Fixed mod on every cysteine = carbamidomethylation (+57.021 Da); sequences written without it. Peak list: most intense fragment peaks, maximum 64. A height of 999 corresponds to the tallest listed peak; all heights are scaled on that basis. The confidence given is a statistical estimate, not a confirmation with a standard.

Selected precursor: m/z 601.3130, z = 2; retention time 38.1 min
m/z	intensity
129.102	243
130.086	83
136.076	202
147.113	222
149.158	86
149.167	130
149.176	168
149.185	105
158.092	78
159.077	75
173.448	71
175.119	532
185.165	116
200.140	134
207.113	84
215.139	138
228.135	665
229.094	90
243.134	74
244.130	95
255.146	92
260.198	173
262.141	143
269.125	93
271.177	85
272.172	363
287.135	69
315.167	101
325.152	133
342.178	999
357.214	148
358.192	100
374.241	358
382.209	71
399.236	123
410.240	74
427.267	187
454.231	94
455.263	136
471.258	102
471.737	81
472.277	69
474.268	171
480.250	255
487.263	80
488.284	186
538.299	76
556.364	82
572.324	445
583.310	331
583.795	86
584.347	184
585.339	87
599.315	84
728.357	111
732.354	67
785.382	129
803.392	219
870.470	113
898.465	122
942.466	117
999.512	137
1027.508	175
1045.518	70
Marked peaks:
175.119,y1
480.250,y8^2+
803.392,y7
1027.508,b9
474.268,y4
215.139,a2
999.512,a9
785.382,b7
399.236,b3
898.465,b8
942.466,y8-NH3
870.470,a8
728.357,b6
599.315,b5
471.737,y8-NH3^2+
158.092,y1-NH3
243.134,b2
382.209,b3-NH3
287.135,y2-NH3
732.354,y6
Best hit: LERAEEGLER [secure]
Modifications: none | Explained intensity: 27% | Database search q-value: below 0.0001 | Protein match: Tetratricopeptide repeat protein (HMPREF0397_0107, D5RA72) | Residues: 121-130 | Species: Fusobacterium nucleatum

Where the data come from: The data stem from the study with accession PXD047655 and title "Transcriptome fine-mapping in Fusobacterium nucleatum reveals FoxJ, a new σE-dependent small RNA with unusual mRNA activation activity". This sample is of Fusobacterium nucleatum subsp. nucleatum ATCC 23726 origin. Conditions of this sample: strain: ATCC 23726; material: cells; genome: NZ_CP028109.1. Proteolysis was carried out with trypsin. The instrument was Orbitrap Fusion, and the fragmentation method was HCD.